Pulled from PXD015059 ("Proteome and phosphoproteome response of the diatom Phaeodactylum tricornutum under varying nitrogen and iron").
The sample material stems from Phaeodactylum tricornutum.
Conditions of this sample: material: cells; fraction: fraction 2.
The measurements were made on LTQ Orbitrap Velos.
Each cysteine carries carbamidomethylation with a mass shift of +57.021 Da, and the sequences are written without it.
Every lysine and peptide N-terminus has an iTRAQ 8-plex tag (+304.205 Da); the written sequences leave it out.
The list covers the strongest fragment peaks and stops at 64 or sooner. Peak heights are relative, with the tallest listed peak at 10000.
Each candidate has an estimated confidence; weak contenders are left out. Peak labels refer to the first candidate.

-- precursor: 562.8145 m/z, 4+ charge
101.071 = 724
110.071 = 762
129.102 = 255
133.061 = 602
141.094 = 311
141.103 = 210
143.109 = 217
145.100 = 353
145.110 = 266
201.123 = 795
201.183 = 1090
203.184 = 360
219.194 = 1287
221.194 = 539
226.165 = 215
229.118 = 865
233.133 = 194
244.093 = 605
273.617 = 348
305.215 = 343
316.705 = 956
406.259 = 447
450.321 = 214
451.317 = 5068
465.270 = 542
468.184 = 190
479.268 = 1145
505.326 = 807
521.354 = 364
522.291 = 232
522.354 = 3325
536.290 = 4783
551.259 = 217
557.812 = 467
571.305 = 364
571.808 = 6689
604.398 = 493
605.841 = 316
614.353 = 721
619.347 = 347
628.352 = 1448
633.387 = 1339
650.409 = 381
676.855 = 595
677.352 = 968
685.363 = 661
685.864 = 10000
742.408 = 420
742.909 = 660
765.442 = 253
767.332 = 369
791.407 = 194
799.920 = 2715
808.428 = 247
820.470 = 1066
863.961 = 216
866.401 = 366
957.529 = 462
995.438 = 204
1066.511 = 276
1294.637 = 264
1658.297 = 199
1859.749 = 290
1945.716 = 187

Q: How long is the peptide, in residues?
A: The peptide has 15 residues.

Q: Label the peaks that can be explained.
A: 101.071 imm(Q) | 110.071 imm(H) | 201.123 internal-VT | 226.165 y1^2 | 229.118 internal-ID | 244.093 internal-DQ | 305.215 intact tag | 406.259 b1 | 451.317 y1 | 468.184 internal-TDHN | 479.268 b6^2 | 505.326 b2 | 522.354 y2 | 536.290 b7^2 | 571.808 b8^2 | 604.398 b3 | 619.347 b9-18^2 | 628.352 b9^2 | 633.387 y3-17 | 650.409 y3 | 676.855 b10-18^2 | 677.352 b10-17^2 | 685.864 b10^2 | 742.408 b11^2 | 742.909 b11^2 isotope | 765.442 y4 | 791.407 b12-17^2 | 799.920 b12^2 | 820.470 b5 | 957.529 b6

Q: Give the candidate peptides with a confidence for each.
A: TVVTDHNAIDLDQAK
Est. probability: 99%

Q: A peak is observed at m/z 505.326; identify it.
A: At m/z 505.326: b2, corresponding to the first 2 residues (TV), charge 1+.